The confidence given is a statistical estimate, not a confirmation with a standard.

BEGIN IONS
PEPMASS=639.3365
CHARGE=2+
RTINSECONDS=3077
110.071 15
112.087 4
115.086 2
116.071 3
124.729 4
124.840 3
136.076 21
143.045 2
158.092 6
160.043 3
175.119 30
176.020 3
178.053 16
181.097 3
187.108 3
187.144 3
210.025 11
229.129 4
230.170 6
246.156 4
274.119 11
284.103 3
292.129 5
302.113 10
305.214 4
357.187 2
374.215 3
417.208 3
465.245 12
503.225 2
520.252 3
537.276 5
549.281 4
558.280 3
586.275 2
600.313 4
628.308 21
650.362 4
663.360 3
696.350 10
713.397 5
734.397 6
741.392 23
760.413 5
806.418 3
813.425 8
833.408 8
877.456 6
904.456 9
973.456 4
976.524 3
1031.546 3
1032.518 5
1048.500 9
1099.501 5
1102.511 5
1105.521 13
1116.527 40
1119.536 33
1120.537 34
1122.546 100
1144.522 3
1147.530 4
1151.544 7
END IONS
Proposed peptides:
1. [TMTpro]-C[Carbamidomethyl]YLYQAR - 0.90
2. [TMTpro]-C[Carbamidomethyl]YIYQAR - 0.05
Mods: a TMTpro tag on the N-terminus and carbamidomethylation on C1
Elemental formula: C51[13C]7H89N13[15N]2O15S
Intensity explained: 29%
Bonds covered: 6 of 6
Order not shown by the fragments: none
What each peak is (top candidate):
- 175.119: y1
- 741.392: b3
- 628.308: b2
- 136.076: imm Y
- 465.245: b1
- 904.456: b4
- 813.425: y6
- 158.092: y1-NH3
- 713.397: a3
- 1032.518: b5
- 537.276: y4
- 246.156: y2
- 650.362: y5
- 112.087: imm R-NH3
- 229.129: y2-NH3
- 305.214: tag ion
- 600.313: a2
- 520.252: y4-NH3
- 374.215: y3
- 357.187: y3-NH3

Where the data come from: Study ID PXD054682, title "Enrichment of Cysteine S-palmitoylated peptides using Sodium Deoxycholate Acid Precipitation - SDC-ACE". The study covers Acyrthosiphon pisum and Mus musculus. Carbonate membrane enrichment, NEM blocking of free cysteines, Lys-C/trypsin digestion, TMTpro labelling, SDC acid precipitation, DTT de-palmitoylation and iodoacetamide alkylation, high-pH RP fractionation into 20 fractions; nanoLC C18, Orbitrap Exploris 480, HCD. Digestion: trypsin. Fragmentation | HCD.